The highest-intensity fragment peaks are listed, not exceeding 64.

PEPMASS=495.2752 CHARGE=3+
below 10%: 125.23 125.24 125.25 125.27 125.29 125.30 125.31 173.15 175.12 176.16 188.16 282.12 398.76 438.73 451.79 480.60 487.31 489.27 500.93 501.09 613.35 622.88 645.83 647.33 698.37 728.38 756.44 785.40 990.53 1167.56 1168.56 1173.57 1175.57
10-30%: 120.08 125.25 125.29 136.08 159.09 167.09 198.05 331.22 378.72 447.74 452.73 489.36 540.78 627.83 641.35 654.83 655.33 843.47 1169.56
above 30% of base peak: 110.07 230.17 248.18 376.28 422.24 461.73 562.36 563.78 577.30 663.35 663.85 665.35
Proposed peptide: [+229.1629]-TYFSH[+57.0215]WK[+229.1629]
Assignment confidence: 90%
Molecular formula: C66[13C]8H104N14[15N]2O16
Calculated monoisotopic mass: 1482.8025 Da
Mass error: +0.8 ppm
Share of listed intensity explained: 50%
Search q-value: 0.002
Source protein: Hemoglobin subunit alpha-1 (hba1, P84609)
Neutral mass: 1482.804 Da
Order not fixed by the main ion series: none
Annotated peaks:
- H immonium, 110.07
- F immonium, 120.08
- Y immonium, 136.08
- W immonium, 159.09
- tag ion, 230.17
- internal SH[+57.0215], 282.12
- b1, 331.22
- y1, 376.28
- y3 2+, 378.72
- y4 2+, 422.24
- b5-H2O 2+, 452.73
- b5 2+, 461.73
- precursor-H2O 3+, 489.27
- y2, 562.36
- y6 2+, 577.30
- a3, 613.35
- b3, 641.35
- b4, 728.38
- y3, 756.44
- y4, 843.47
- y5, 990.53

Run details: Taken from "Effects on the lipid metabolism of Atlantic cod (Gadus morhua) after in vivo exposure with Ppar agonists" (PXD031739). Species of origin: Gadus morhua. Experimental condition: material: liver. Cleavage enzyme: trypsin. These are HCD spectra acquired on Q Exactive.